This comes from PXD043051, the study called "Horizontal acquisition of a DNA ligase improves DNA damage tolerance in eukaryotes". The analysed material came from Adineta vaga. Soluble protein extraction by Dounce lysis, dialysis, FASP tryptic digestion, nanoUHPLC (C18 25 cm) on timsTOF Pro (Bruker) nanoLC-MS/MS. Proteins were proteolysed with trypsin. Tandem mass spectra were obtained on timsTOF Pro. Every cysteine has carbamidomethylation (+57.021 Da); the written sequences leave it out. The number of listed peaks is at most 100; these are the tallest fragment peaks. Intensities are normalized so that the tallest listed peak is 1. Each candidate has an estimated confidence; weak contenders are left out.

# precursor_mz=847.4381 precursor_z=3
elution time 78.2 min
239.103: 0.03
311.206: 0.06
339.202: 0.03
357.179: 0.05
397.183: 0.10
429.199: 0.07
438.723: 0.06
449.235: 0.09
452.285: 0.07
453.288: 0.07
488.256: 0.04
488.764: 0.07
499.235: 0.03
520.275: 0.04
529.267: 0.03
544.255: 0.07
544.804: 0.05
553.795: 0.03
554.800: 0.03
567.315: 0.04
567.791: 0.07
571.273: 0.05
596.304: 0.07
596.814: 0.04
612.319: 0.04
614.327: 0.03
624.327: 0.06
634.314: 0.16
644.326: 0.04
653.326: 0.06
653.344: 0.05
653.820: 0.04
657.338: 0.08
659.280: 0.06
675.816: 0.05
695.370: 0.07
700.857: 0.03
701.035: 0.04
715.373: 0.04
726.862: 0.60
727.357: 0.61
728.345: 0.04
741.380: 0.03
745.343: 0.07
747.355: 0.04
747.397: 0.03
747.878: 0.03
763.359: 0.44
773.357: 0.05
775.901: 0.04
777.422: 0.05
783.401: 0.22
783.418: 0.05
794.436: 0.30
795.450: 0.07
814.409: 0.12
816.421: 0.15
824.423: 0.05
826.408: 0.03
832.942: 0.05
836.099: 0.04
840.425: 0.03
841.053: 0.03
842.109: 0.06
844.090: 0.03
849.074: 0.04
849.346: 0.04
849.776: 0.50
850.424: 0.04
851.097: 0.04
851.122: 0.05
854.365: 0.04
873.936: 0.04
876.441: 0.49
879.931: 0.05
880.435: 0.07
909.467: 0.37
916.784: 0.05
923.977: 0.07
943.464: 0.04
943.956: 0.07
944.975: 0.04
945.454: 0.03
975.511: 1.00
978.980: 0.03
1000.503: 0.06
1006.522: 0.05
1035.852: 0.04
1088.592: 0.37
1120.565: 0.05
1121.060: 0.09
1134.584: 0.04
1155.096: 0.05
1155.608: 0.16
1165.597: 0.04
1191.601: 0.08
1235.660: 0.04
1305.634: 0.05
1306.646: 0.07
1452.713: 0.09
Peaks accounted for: y(5) 449.235; y(6) +A 520.275; y(7) +N 634.314; y(8) +E 763.359; y(9) +I 876.441; y(9)++ 438.723; y(10) +V 975.511; y(10)++ 488.256; y(11) +I 1088.592; y(11)++ 544.804; y(12) +F 1235.660; y(16)++ 816.421; y(17)++ +D 873.936; b(4) 339.202; b(5) +I 452.285; b(6) +D 567.315; b(7) +Q 695.370; b(8) +V 794.436; b(9) +D 909.467; b(10) +P 1006.522; b(11) +Q 1134.584; b(12) +G 1191.601; b(13) +N 1305.634; b(14) +F 1452.713; y(8)-H2O 745.343; y(19)-NH3++ 978.980; b(8)-NH3 777.422; a(4) 311.206; int IDQ 357.179; int PQGN 397.183; int PQGNF 544.255; int PQGNFI 657.338; b(13) isotope 1306.646
Candidate sequences:
1. GPIAIDQVDPQGNFIVIENAGSTGK (98%)
Modifications: none
Molecular formula: C111H178N30O38
Precursor error: +0.3 ppm
Intensity explained: 48%
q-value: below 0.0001
Stretches of unproven order: G1-A4, G21-K25